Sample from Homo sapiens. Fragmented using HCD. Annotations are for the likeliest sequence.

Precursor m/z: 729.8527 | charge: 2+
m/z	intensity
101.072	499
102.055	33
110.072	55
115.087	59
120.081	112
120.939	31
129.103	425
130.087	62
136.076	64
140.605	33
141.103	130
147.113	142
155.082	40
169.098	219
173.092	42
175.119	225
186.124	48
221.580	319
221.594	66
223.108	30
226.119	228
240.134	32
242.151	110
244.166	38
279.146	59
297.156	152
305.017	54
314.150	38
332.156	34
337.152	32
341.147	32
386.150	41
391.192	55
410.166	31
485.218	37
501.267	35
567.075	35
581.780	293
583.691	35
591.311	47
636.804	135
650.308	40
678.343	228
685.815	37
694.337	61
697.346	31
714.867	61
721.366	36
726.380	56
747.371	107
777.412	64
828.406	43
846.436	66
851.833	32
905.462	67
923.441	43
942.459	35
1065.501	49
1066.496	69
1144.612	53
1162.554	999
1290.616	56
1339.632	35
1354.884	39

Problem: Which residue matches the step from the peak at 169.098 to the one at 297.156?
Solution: Observed 128.058, residue mass 128.059, matched to glutamine (Q).

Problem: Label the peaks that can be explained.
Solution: 175.119 (y1); 391.192 (y3); 591.311 (y5); 678.343 (y6); 777.412 (y7); 905.462 (y8); 1065.501 (y9); 1162.554 (y10); 581.780 (y10(2+)); 1290.616 (y11); 694.337 (y12(2+)); 169.098 (b2); 297.156 (b3); 636.804 (y11-18(2+)); 279.146 (b3-18); 141.103 (a2); 226.119 (internal PQ); 386.150 (internal QPC[Carbamidomethyl]); 485.218 (internal PC[Carbamidomethyl]QV); 101.072 (imm. Q); 102.055 (imm. E)

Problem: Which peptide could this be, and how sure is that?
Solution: APQPC[Carbamidomethyl]QVSSLSER [high, 99%]